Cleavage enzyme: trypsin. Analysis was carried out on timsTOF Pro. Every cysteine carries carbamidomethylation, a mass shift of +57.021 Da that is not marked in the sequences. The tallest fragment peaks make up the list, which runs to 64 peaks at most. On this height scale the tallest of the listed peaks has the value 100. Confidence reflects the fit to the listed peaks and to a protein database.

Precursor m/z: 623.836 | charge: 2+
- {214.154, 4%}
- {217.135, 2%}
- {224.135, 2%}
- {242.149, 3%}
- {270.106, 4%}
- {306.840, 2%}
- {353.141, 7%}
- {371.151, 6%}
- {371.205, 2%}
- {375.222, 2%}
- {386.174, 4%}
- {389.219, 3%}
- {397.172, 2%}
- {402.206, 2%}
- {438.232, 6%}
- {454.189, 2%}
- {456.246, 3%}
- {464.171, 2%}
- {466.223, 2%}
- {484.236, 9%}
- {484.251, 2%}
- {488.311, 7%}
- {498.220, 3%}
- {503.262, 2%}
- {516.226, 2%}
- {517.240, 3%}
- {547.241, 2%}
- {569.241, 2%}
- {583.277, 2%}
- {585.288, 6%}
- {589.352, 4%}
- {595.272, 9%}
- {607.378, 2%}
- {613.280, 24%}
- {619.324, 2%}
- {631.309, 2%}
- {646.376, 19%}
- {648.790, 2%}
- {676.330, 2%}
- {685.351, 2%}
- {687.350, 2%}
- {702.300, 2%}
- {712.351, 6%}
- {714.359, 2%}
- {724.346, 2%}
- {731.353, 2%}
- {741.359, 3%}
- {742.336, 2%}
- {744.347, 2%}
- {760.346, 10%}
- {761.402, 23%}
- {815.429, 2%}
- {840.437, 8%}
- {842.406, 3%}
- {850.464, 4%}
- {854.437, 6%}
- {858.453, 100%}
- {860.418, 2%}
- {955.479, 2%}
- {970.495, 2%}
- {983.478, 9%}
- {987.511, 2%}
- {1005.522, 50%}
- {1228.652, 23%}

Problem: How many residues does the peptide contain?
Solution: 11 residues in total.

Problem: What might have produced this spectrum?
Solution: QIFPDGTLEVK 99%

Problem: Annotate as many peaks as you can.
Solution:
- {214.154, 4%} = a2
- {217.135, 2%} = ?
- {224.135, 2%} = b2-H2O
- {242.149, 3%} = b2
- {270.106, 4%} = internal PDG
- {306.840, 2%} = ?
- {353.141, 7%} = ?
- {371.151, 6%} = internal PDGT
- {371.205, 2%} = b3-H2O
- {375.222, 2%} = y3
- {386.174, 4%} = ?
- {389.219, 3%} = b3
- {397.172, 2%} = ?
- {402.206, 2%} = ?
- {438.232, 6%} = ?
- {454.189, 2%} = ?
- {456.246, 3%} = ?
- {464.171, 2%} = ?
- {466.223, 2%} = ?
- {484.236, 9%} = internal PDGTL
- {484.251, 2%} = ?
- {488.311, 7%} = y4
- {498.220, 3%} = ?
- {503.262, 2%} = y9^2+
- {516.226, 2%} = ?
- {517.240, 3%} = ?
- {547.241, 2%} = ?
- {569.241, 2%} = ?
- {583.277, 2%} = b5-H2O
- {585.288, 6%} = ?
- {589.352, 4%} = y5
- {595.272, 9%} = ?
- {607.378, 2%} = ?
- {613.280, 24%} = internal PDGTLE
- {619.324, 2%} = ?
- {631.309, 2%} = ?
- {646.376, 19%} = y6
- {648.790, 2%} = ?
- {676.330, 2%} = ?
- {685.351, 2%} = ?
- {687.350, 2%} = ?
- {702.300, 2%} = ?
- {712.351, 6%} = ?
- {714.359, 2%} = ?
- {724.346, 2%} = ?
- {731.353, 2%} = ?
- {741.359, 3%} = b7-H2O
- {742.336, 2%} = b7-NH3
- {744.347, 2%} = ?
- {760.346, 10%} = ?
- {761.402, 23%} = y7
- {815.429, 2%} = ?
- {840.437, 8%} = y8-H2O
- {842.406, 3%} = ?
- {850.464, 4%} = ?
- {854.437, 6%} = b8-H2O
- {858.453, 100%} = y8
- {860.418, 2%} = ?
- {955.479, 2%} = ?
- {970.495, 2%} = ?
- {983.478, 9%} = b9-H2O
- {987.511, 2%} = y9-H2O
- {1005.522, 50%} = y9
- {1228.652, 23%} = ?

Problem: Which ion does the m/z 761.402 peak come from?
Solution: The ion y7 accounts for m/z 761.402: the last 7 residues (DGTLEVK), charge 1+.